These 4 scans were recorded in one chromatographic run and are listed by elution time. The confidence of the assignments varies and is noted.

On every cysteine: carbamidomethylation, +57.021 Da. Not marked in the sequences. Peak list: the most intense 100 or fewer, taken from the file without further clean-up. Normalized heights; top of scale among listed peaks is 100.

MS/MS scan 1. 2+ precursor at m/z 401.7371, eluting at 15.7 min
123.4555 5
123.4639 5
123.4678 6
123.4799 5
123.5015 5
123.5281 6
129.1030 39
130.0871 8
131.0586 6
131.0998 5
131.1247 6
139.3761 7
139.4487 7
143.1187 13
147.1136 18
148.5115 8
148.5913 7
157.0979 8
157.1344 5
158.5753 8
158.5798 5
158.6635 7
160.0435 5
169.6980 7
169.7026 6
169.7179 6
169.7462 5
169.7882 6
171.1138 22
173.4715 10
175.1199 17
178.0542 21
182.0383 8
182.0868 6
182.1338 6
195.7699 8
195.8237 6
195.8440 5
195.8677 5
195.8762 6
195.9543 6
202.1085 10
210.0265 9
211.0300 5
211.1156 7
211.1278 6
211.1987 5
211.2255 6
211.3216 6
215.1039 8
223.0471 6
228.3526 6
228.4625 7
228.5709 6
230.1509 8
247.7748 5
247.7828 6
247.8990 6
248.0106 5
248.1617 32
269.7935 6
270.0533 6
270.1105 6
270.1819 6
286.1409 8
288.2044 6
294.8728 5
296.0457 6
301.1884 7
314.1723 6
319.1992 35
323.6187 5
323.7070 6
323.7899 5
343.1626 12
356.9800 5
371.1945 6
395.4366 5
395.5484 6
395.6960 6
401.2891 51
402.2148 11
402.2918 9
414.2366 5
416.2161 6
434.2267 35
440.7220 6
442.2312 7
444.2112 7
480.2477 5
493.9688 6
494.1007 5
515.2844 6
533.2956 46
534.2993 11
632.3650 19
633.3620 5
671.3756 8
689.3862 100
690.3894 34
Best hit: IGVVDATK (99%)
Neutral mass: 801.460 Da
Peak identities:
mz,ion
129.1030,y1-18
130.0871,y1-17
143.1187,a2
147.1136,y1
171.1138,b2
230.1509,y2-18
248.1617,y2
270.1819,b3
286.1409,VDA internal
301.1884,y3-18
314.1723,VVD internal
319.1992,y3
371.1945,GVVD internal
416.2161,y4-18
434.2267,y4
515.2844,y5-18
533.2956,y5
534.2993,y5 isotope
632.3650,y6
671.3756,y7-18
689.3862,y7
690.3894,y7 isotope

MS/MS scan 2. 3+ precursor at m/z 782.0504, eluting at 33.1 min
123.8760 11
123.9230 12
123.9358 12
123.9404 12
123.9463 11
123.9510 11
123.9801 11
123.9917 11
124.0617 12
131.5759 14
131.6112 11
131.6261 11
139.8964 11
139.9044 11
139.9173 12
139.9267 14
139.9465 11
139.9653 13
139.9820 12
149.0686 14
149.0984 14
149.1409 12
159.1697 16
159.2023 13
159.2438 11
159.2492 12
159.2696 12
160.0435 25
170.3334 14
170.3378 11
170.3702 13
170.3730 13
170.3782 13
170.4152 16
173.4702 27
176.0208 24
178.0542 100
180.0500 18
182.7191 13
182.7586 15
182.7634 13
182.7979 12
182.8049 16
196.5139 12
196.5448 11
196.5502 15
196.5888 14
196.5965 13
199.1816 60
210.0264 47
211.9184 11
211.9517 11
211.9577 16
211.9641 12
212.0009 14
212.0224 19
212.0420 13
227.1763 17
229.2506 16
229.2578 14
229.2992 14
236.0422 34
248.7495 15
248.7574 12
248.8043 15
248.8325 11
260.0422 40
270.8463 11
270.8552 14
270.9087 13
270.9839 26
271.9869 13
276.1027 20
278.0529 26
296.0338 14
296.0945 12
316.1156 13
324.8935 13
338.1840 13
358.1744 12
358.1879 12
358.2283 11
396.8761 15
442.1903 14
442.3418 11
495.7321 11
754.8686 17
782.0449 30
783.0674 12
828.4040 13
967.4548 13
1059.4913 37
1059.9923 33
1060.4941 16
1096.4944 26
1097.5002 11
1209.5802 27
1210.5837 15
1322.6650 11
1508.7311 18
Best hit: LIGEEFFGEIIEEENKEYR (90%)
Neutral mass: 2343.129 Da
Peak identities:
mz,ion
199.1816,a2
227.1763,b2
338.1840,y2
754.8686,y12^2+
828.4040,y13^2+
967.4548,y7
1059.4913,y17^2+
1059.9923,y17^2+ isotope
1060.4941,y17^2+ 2nd isotope
1096.4944,y8
1097.5002,y8 isotope
1209.5802,y9
1210.5837,y9 isotope
1322.6650,y10
1508.7311,y12

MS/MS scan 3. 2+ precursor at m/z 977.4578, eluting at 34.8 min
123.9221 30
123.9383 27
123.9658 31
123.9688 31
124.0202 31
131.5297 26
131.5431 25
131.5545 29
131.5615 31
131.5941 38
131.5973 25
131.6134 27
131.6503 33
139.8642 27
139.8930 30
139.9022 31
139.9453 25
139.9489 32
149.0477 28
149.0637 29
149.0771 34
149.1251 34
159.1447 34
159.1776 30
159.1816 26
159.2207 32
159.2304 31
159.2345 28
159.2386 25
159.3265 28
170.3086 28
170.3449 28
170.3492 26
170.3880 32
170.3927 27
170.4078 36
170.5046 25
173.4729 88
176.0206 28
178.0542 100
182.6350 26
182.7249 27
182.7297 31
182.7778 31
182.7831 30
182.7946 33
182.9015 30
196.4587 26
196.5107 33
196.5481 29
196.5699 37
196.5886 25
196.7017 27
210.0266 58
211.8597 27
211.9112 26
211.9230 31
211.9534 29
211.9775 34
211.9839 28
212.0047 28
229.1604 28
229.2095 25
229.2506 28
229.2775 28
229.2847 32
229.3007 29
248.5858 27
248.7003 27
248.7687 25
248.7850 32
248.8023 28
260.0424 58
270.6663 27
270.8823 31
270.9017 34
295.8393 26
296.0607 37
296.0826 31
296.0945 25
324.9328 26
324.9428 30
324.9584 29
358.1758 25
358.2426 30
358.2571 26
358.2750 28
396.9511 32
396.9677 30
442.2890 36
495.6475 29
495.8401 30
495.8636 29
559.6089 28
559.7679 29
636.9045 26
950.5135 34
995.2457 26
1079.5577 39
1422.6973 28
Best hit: EETTADDIEWVLDVYR (60%)
Neutral mass: 1952.901 Da
Peak identities:
mz,ion
950.5135,y7
1079.5577,y8
1422.6973,y11

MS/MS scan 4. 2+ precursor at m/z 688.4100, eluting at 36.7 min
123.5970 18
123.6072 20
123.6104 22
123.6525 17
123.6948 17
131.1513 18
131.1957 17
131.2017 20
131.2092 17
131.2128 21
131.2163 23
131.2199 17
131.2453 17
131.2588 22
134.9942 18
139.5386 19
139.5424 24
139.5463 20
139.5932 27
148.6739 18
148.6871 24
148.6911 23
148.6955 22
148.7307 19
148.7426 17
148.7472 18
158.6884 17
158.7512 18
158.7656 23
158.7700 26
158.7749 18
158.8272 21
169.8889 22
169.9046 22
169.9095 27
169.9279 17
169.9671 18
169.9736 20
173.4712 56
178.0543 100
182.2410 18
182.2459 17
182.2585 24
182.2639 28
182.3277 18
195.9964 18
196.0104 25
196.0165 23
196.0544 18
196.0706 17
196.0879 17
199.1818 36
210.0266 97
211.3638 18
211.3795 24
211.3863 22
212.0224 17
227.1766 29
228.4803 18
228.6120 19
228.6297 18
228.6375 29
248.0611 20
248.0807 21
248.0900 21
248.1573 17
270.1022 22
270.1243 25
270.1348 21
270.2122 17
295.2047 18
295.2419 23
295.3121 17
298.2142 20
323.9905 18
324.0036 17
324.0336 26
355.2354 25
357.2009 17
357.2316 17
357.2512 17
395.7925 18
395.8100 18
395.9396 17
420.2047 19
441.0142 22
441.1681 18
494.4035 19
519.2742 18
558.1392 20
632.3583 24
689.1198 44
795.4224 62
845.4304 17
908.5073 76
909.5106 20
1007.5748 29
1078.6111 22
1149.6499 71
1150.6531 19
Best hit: ILAAVLYLVGGMR (99%)
Neutral mass: 1374.805 Da
Peak identities:
mz,ion
199.1818,a2
227.1766,b2
298.2142,b3
420.2047,y4
519.2742,y5
632.3583,y6
795.4224,y7
908.5073,y8
909.5106,y8 isotope
1007.5748,y9
1078.6111,y10
1149.6499,y11
1150.6531,y11 isotope

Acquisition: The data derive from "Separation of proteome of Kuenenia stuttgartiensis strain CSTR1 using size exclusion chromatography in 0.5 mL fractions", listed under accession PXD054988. Sample species: Candidatus Kuenenia stuttgartensis. Recorded for this sample: run type: fraction series; strain: CSTR1; material: cell extract; extract: size exclusion fraction F18 (0.5 mL); fraction: F18. Protein digestion was performed with trypsin. Instrument = Orbitrap Fusion; fragmentation = HCD.